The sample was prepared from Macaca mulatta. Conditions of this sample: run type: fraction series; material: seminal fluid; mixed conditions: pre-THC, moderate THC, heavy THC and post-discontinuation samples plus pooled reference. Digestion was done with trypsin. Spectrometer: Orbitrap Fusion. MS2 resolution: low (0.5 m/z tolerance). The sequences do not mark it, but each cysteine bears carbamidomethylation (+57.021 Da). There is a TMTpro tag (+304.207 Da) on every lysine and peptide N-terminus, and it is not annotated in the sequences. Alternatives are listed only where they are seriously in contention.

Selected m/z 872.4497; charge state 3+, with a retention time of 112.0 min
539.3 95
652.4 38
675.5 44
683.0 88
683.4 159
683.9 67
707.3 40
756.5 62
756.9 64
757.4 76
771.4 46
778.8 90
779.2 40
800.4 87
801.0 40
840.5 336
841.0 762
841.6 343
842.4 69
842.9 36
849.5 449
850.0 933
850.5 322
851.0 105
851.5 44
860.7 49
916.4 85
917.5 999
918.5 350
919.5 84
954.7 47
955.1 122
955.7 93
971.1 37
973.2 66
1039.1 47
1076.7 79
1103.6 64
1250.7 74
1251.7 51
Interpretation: SLGLPEN(deam)HIVFSVPIDQCIDG
Probability correct: 55%
Not ruled out: something unlisted (45%)
Neutral mass: 2614.327 Da
Peak identities: 917.5 is y8; 850.0 is b13++; 841.0 is b13-H2O++; 918.5 is y8 13C; 683.4 is b10++; 955.1 is b15++; 800.4 is y14++ or b12++; 1076.7 is b17++; 1250.7 is y11; 756.9 is b11++; 1251.7 is y11 13C; 675.5 is b4; 707.3 is y6; 971.1 is y17++